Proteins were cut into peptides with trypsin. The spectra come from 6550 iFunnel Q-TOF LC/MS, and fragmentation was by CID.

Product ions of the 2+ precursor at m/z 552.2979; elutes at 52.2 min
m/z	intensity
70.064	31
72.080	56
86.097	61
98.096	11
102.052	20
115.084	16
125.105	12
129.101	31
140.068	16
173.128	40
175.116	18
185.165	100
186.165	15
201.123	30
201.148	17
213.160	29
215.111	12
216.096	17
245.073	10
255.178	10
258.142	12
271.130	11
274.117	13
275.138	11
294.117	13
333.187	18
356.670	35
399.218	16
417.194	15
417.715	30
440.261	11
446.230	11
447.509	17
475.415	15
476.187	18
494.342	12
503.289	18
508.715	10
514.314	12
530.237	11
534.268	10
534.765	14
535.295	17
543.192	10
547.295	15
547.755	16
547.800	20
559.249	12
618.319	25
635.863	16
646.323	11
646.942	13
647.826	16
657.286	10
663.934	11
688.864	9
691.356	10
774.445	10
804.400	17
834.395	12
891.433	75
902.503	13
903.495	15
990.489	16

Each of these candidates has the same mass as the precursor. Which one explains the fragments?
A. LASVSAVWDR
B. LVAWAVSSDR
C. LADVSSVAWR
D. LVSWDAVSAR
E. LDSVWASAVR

D
Ion types: b and y; matched: 3 for A, 4 for B, 3 for C, 8 for D and 3 for E.

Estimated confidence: 99%
Interpreted peaks: 72.080 -> V immonium, 86.097 -> L/I immonium, 175.116 -> y1, 185.165 -> a2, 213.160 -> b2, 258.142 -> int(AVS), 333.187 -> y3, 503.289 -> y5, 618.319 -> y6, 804.400 -> y7, 891.433 -> y8, 990.489 -> y9